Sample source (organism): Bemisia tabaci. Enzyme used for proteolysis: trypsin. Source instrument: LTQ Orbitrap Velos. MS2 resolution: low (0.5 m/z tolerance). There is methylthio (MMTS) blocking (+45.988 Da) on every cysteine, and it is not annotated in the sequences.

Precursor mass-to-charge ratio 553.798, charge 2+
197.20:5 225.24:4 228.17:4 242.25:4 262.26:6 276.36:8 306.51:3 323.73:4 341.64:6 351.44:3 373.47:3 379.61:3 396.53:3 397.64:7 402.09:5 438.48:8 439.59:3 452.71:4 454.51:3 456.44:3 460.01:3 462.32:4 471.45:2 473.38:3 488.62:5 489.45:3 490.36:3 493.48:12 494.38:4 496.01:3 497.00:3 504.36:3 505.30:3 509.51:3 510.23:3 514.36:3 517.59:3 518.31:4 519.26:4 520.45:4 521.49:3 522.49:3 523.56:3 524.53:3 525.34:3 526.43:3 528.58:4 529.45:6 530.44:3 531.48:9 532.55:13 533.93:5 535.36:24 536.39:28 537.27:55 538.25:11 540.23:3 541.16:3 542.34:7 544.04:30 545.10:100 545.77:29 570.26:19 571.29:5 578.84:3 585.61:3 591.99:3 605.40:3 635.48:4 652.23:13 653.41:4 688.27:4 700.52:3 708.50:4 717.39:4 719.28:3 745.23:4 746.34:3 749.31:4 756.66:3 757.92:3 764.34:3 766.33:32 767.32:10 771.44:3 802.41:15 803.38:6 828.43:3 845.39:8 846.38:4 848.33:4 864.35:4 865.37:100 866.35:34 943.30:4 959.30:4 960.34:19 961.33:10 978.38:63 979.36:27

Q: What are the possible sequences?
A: KIVNDFQDK, confident, 99%

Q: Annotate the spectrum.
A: parent-H2O++ (545.10) | y7 (865.37) | y8 (978.38) | y4 (537.27) | y7 isotope (866.35) | y6 (766.33) | parent-NH3++ (545.77) | y8 isotope (979.36) | b5 (570.26) | b8 (960.34) | y5 (652.23) | y4 isotope (538.25) | b8 isotope (961.33) | y6 isotope (767.32) | b7 (845.39) | b5 isotope (571.29) | b6 (717.39) | y5 isotope (653.41) | y7-NH3 (848.33) | b7 isotope (846.38)

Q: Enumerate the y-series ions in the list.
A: y4, y5, y6, y7 and y8.

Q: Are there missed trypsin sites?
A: 1 altogether: after K1.